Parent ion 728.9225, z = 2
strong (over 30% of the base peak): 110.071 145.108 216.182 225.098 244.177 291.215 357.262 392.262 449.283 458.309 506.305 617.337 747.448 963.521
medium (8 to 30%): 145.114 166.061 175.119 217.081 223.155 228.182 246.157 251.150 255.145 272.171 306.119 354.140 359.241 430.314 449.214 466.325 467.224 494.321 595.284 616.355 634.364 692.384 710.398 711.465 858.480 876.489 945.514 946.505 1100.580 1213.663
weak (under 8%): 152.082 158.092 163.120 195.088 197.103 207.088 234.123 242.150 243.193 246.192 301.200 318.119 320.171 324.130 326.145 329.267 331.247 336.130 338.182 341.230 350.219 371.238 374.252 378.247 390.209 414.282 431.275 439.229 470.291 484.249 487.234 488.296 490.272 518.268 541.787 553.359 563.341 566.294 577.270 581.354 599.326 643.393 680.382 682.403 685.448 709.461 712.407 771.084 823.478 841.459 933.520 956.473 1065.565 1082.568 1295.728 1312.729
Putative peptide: [iTRAQ4plex]-VIHSELQGGTK[iTRAQ4plex] (prob. 0.99)
Mods: an iTRAQ 4-plex tag on the N-terminus and an iTRAQ 4-plex tag on K11 | Calculated monoisotopic mass: 1455.8289 Da | Error: +1.1 ppm | Bond coverage: 10 of 10 | Taxon: Mus musculus
What each peak is:
imm(H): 110.071
cleaved tag: 145.108
internal HS-CO: 197.103
internal HS-H2O: 207.088
a1: 216.182
internal SE: 217.081
internal IH-CO: 223.155
internal HS: 225.098
internal LQ: 242.150
b1: 244.177
internal IH: 251.150
y1: 291.215
internal IHS-H2O: 320.171
a2: 329.267
internal HSE-H2O: 336.130
internal IHS: 338.182
internal HSE: 354.140
b2: 357.262
y2-H2O: 374.252
y2: 392.262
y3-H2O: 431.275
y3: 449.283
a3: 466.325
internal IHSE: 467.224
y4-H2O: 488.296
b3: 494.321
y4: 506.305
y9-H2O^2: 541.787
a4: 553.359
b4-H2O: 563.341
b4: 581.354
y5-H2O: 616.355
y5-NH3: 617.337
y5: 634.364
a5: 682.403
b5-H2O: 692.384
b5: 710.398
y6: 747.448
b6: 823.478
y7-H2O: 858.480
y7: 876.489
b7-H2O: 933.520
y8-H2O: 945.514
y8: 963.521
y9-H2O: 1082.568
y9: 1100.580
y10: 1213.663

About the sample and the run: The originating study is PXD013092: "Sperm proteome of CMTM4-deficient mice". The biological material was derived from Mus musculus. Experimental condition: material: sperm; itraq mix: Cmtm4 knockout and wild type. The protease used was trypsin. Data were collected on Q Exactive.